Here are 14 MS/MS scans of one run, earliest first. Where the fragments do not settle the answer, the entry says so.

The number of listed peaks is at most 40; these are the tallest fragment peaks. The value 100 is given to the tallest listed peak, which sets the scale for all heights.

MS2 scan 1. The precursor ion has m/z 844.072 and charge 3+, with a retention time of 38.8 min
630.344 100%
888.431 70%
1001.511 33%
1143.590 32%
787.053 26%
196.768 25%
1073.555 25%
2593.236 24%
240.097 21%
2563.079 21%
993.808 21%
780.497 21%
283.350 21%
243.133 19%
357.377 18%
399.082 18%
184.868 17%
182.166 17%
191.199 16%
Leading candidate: KVEKEEEEEEQAAIEEPASVEK
Estimated confidence: toss-up, 60%
Next best: anything else - toss-up, 40%
Peak assignments:
630.344: y6
888.431: y8
1001.511: y9
1143.590: y11
243.133: internal IE

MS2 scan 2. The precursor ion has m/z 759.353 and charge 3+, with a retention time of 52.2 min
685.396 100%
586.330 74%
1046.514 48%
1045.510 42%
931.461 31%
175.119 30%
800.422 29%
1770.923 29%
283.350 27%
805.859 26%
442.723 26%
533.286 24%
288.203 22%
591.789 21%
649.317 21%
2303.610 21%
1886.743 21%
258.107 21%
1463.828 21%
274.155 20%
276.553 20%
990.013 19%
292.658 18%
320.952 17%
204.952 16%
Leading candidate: KYEDIC(cam)PSTHNMDVPNVTR
Estimated confidence: very likely, 90%
Next best: -
Peak assignments:
685.396: y6
586.330: y5
1046.514: y9 isotope
1045.510: y9
931.461: y8
175.119: y1
800.422: y7
805.859: y14-NH3++
591.789: y10++
649.317: b5
274.155: b2-H2O

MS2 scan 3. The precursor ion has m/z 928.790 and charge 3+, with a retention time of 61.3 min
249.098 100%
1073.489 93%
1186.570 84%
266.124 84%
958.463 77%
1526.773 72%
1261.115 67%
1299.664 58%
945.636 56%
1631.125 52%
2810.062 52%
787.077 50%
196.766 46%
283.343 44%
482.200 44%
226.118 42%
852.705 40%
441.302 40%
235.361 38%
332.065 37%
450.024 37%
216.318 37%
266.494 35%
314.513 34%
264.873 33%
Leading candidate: HQSEIRPGEPEPQILDYQTQQYK
Estimated confidence: very likely, 90%
Next best: -
Peak assignments:
249.098: b2-NH3
1073.489: y8
1186.570: y9
266.124: b2
958.463: y7
1299.664: y10
482.200: b4

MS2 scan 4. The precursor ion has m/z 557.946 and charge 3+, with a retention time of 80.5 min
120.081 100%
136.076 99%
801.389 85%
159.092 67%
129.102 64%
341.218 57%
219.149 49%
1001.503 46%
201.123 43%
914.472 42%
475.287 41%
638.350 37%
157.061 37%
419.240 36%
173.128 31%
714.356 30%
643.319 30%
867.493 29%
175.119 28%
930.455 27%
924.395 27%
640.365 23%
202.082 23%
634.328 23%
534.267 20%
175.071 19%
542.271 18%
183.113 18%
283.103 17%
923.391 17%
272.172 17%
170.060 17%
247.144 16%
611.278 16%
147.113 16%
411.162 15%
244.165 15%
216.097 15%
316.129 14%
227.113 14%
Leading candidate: ENGQVTIEYYSQLK
Estimated confidence: very likely, 90%
Next best: -
Peak assignments:
136.076: imm. Y
129.102: y1-H2O
475.287: y4
638.350: y5
930.455: y7
283.103: b3-H2O
611.278: b6-H2O
147.113: y1
411.162: b4-H2O
216.097: a2

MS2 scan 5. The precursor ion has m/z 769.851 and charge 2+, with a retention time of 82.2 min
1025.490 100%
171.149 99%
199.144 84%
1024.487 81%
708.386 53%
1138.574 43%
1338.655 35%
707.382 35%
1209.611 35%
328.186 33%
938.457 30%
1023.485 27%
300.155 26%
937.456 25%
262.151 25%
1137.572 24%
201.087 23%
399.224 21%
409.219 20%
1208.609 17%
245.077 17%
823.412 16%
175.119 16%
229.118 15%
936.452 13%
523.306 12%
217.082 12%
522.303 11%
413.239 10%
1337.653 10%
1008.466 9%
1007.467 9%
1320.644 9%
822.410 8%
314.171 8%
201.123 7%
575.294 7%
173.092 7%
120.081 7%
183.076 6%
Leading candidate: DEADFC(cam)IIHYAGK
Estimated confidence: toss-up, 60%
Next best: anything else - toss-up, 40%
Peak assignments:
245.077: b2
217.082: a2
575.294: y5
120.081: imm. F

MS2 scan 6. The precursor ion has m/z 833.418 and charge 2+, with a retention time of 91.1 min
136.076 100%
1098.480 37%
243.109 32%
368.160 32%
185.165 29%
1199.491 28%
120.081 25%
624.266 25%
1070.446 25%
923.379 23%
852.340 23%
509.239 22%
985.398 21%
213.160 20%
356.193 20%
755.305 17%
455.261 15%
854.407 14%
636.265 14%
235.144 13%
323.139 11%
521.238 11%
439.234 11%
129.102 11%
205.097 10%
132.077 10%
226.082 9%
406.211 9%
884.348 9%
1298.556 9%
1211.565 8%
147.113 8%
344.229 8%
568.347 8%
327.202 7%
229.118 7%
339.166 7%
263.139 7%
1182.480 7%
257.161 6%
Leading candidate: VINQILTEMDGMSSK
Estimated confidence: very likely, 90%
Next best: -
Peak assignments:
1098.480: y10
185.165: a2
624.266: y6
509.239: y5
985.398: y9
213.160: b2
356.193: internal INQ
755.305: y7
455.261: b4
129.102: y1-H2O
884.348: y8
1211.565: y11
147.113: y1
568.347: b5
327.202: b3

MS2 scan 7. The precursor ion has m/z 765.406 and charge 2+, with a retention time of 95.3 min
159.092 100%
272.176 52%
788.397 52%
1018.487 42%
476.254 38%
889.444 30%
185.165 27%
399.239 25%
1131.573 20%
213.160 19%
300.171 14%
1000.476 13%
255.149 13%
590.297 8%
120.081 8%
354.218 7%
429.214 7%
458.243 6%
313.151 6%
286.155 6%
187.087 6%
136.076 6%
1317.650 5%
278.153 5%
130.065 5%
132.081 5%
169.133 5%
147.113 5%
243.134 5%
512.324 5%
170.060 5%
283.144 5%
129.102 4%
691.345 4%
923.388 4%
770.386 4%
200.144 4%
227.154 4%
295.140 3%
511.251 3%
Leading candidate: LVWIETPTNPTMK
Estimated confidence: near certain, 99%
Next best: -
Peak assignments:
159.092: imm. W
272.176: internal WI-CO
788.397: y7
1018.487: y9
476.254: y4
889.444: y8
185.165: a2
399.239: b3
1131.573: y10
213.160: b2
300.171: internal WI
1000.476: y9-H2O
590.297: y5
429.214: internal WIE
458.243: y4-H2O
313.151: internal PTN
286.155: internal VW
1317.650: y11
278.153: y2
147.113: y1
243.134: internal IE
512.324: b4
129.102: y1-H2O
691.345: y6
770.386: y7-H2O
295.140: internal PTN-H2O
511.251: internal PTNPT

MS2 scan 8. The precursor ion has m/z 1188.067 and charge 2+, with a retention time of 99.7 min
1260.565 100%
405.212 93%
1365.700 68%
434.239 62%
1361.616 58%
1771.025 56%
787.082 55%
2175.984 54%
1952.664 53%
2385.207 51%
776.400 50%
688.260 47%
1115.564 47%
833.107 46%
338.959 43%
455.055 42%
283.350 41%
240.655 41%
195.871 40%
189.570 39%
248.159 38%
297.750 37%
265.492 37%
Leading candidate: LYQLMVEHTPEEENLDWTK
Estimated confidence: very likely, 90%
Next best: -
Peak assignments:
1260.565: y10
405.212: b3
434.239: y3
1361.616: y11
776.400: y6
1115.564: b9
248.159: y2

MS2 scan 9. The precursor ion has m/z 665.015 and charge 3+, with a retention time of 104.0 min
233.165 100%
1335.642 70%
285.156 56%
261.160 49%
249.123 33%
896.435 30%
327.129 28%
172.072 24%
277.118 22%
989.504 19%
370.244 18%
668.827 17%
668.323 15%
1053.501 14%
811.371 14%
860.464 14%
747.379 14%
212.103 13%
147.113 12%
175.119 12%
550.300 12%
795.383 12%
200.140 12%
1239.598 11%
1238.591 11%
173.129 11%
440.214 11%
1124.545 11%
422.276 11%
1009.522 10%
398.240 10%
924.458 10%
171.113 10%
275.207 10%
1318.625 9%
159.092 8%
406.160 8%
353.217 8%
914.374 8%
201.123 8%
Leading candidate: LFIGNLPNDITEEDFKK
Estimated confidence: near certain, 99%
Next best: -
Peak assignments:
233.165: a2
1335.642: y11
285.156: internal IGN
261.160: b2
896.435: y7
327.129: internal PND
172.072: internal GN
668.827: y11++ isotope
668.323: y11++
212.103: internal PN
147.113: y1
795.383: y6
1239.598: y10 isotope
1238.591: y10
440.214: internal LPND
1124.545: y9
422.276: y3
1009.522: y8
398.240: internal IGNL
171.113: internal IG
275.207: y2
1318.625: y11-NH3

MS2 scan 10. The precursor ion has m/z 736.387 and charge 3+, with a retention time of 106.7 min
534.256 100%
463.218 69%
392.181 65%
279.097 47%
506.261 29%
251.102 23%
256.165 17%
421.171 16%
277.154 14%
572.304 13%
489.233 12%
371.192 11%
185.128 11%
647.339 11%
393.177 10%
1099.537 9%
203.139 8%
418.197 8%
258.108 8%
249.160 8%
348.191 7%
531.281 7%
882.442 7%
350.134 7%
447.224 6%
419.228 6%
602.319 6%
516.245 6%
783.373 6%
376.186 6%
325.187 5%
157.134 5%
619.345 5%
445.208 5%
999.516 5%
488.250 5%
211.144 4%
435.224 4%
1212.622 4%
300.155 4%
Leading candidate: TRLQQELDDLLVDQDHLR
Estimated confidence: toss-up, 60%
Next best: anything else - toss-up, 40%
Peak assignments:
1099.537: b9
882.442: y7
783.373: y6
1212.622: b10

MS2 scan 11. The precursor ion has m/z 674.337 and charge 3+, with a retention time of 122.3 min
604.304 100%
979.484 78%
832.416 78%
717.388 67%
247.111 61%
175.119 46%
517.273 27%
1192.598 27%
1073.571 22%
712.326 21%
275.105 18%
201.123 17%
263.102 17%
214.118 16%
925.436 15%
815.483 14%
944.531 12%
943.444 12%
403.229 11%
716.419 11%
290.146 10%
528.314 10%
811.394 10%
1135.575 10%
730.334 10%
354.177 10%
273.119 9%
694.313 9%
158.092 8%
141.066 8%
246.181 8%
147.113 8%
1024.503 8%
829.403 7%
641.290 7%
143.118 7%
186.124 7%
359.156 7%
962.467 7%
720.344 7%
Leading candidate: GTGGVDTAAVGGVFDISNLDR
Estimated confidence: near certain, 99%
Next best: -
Peak assignments:
604.304: y5
979.484: y8
832.416: y7
717.388: y6
175.119: y1
517.273: y4
1192.598: y11
712.326: b9-H2O
201.123: internal IS
263.102: internal FD
214.118: internal GGV
925.436: b12-H2O
943.444: b12
403.229: y3
290.146: y2
811.394: b10-H2O
1135.575: y10
730.334: b9
354.177: b5-H2O
273.119: b4
158.092: y1-NH3
141.066: b2-H2O
1024.503: b13-H2O
829.403: b10
641.290: b8-H2O
359.156: internal DTAA

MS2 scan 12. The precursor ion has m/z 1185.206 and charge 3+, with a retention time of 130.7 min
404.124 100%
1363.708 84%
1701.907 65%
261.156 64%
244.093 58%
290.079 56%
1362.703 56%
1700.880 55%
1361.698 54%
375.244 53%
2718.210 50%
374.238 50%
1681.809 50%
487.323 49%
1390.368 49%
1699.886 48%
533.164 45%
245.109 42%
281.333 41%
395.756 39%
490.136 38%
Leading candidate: NEC(cam)ESC(cam)DC(cam)LQGFQLIHSLGGGTGSGMGTLIINK
Estimated confidence: very likely, 90%
Next best: -
Peak assignments:
404.124: b3
1363.708: y15 isotope
261.156: y2
244.093: b2
290.079: internal EC(cam)
1362.703: y15
1700.880: y18 isotope
374.238: y3
487.323: y4
1699.886: y18
533.164: b4

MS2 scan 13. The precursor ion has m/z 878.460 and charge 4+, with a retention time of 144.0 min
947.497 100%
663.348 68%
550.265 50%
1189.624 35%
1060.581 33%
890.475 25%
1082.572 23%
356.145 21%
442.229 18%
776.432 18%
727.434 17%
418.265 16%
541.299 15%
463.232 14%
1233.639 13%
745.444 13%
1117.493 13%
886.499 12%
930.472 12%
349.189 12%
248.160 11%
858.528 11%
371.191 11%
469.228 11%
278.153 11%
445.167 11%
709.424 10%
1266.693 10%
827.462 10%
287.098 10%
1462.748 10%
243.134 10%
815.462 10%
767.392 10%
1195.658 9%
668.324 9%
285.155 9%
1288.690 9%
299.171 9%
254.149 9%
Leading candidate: LSKPVTTPEEIAQVATISANGDVEIGNIISNAMK
Estimated confidence: very likely, 90%
Next best: -
Peak assignments:
947.497: y9
663.348: y6
550.265: y5
1189.624: y11
1060.581: y10
890.475: y8
1082.572: b10
356.145: internal PEE
442.229: internal EIAQ
776.432: y7
727.434: b7
463.232: y4
930.472: y9-NH3
349.189: y3
469.228: internal PEEI
278.153: y2
709.424: b7-H2O
1266.693: b12
287.098: internal NGD
243.134: internal EI
1195.658: b11
668.324: internal PEEIAQ
285.155: internal IGN
1288.690: y12
299.171: internal AQV

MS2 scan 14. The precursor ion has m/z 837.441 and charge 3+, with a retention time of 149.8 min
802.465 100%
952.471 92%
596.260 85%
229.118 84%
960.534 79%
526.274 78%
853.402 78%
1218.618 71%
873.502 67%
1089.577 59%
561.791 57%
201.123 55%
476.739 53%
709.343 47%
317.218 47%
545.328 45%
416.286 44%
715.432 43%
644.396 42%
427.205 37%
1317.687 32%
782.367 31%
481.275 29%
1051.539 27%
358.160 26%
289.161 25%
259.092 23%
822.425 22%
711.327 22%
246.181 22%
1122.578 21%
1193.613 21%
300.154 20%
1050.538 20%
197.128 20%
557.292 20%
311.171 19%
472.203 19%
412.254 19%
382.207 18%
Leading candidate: VEENPAAAAVVAAVEESASAVEVAVK
Estimated confidence: near certain, 99%
Next best: -
Peak assignments:
802.465: y8
952.471: b10
229.118: b2
960.534: y10
853.402: b9
1218.618: y12
873.502: y9
1089.577: y11
201.123: a2
317.218: y3
545.328: y5
416.286: y4
715.432: y7
644.396: y6
1317.687: y13
782.367: b8
481.275: internal PAAAAV
1051.539: b11
358.160: b3
259.092: internal EE
711.327: b7
246.181: y2
1122.578: b12
1193.613: b13
300.154: internal AVE
311.171: internal PAAA
472.203: b4
382.207: internal PAAAA
Looks chimeric with: GQTEAEAQSTVSTAVDLLLGC(cam)FGR (3+), giving y5 596.260, y6 709.343, y7 822.425, y9 1050.538

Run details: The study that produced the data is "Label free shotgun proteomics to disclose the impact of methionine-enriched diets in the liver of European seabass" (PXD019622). Derived from Dicentrarchus labrax. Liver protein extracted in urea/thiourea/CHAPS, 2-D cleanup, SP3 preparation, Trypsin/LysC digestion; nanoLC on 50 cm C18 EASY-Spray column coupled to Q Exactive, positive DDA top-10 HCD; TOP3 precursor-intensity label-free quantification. Sample details: material: liver; time: 85 days of feeding. Peptides were generated by digestion with trypsin. Instrument for these spectra: Q Exactive.